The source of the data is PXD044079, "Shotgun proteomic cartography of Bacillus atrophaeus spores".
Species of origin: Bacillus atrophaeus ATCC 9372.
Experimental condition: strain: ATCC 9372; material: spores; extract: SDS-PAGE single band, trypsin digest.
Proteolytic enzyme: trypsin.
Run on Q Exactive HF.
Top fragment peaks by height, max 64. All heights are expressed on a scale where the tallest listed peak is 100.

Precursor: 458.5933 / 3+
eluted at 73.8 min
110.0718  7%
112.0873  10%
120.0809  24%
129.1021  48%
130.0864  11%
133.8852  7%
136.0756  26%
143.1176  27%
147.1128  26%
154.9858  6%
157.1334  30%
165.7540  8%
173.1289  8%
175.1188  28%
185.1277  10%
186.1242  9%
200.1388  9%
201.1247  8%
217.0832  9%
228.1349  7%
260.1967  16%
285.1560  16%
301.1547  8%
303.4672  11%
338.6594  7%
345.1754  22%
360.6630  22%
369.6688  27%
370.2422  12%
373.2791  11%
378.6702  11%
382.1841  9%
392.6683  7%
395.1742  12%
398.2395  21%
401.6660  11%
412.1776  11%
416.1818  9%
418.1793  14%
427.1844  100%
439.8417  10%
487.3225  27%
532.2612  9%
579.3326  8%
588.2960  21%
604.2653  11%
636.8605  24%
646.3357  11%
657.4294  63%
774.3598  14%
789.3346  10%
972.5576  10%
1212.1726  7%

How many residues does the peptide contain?
The peptide has 13 residues.

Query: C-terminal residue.
Lysine [K].

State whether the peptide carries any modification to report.
Yes, it has deamidation on N2.

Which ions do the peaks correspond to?
mz,ion
129.1021,y1-H2O
130.0864,y1-NH3
147.1128,y1
217.0832,b2
260.1967,y2
285.1560,internal GIN
373.2791,y3
398.2395,internal IGIN
487.3225,y4
604.2653,b6
636.8605,y12 2+
657.4294,y6
774.3598,b8

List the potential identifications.
TN(deam)GKDSIGINIIK - secure, 98%

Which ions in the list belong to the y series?
y1, y2, y3, y4, y6 and y12.

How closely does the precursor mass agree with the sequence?
The mass error is +1.4 ppm, as the calculated m/z is 458.5927.

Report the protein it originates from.
Transporter involved in surfactin self-resistance (BATR1942_00890, A0ABM5LTE9), residues 310 to 322.